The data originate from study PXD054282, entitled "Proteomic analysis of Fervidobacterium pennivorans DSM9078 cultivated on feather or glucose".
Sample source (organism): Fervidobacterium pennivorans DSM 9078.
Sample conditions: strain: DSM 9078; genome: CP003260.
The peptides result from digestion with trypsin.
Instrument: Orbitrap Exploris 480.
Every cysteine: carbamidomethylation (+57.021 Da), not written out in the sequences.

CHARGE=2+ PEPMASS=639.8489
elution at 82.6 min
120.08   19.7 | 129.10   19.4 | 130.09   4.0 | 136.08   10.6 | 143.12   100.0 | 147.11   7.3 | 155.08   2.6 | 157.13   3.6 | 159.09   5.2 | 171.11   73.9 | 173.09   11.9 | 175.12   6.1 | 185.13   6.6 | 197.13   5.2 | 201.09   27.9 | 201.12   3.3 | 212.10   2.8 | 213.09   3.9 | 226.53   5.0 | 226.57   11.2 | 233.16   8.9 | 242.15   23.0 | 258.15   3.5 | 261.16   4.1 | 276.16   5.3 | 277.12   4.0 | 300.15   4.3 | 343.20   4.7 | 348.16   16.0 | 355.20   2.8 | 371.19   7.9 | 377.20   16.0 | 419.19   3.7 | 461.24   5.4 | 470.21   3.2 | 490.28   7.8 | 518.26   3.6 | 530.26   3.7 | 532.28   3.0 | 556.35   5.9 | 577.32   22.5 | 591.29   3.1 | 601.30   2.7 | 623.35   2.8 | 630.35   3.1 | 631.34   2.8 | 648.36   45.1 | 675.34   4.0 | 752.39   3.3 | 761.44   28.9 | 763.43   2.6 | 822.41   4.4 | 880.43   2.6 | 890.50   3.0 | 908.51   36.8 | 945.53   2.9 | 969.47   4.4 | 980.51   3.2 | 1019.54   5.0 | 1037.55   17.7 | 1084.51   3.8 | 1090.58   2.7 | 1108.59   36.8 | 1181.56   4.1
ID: AVAEFIASLTEK 99%
Modifications: none | Monoisotopic mass: 1277.6867 Da | Precursor mass error: -2.7 ppm | Matched intensity: 83% | Backbone bonds with an ion: 10 of 11 | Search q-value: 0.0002 | Protein: Phosphoglycerate kinase (pgk, H9UA74) | Position in protein: 334-345 | Taxon: Fervidobacterium pennivorans | Precursor neutral mass: 1277.683 Da
Matched peaks: a2 = 143.12; b2 = 171.11; y6 = 648.36; y10 = 1108.59; y8 = 908.51; y7 = 761.44; int AE = 201.09; b3 = 242.15; y5 = 577.32; Imm-F = 120.08; y1-H2O = 129.10; y9 = 1037.55; int AEF = 348.16; y3 = 377.20; int AE-CO = 173.09; int FI-CO = 233.16; b4 = 371.19; y4 = 490.28; y1 = 147.11; int IA = 185.13; int AEFI = 461.24; y2 = 276.16; y9-H2O = 1019.54; a4 = 343.20; int VAE = 300.15; int FI = 261.16; y1-NH3 = 130.09; int EF = 277.12; b5 = 518.26; int IA-CO = 157.13; y2-H2O = 258.15; int SL = 201.12; y6-H2O = 630.35; y8-H2O = 890.50; b6 = 631.34; y10-H2O = 1090.58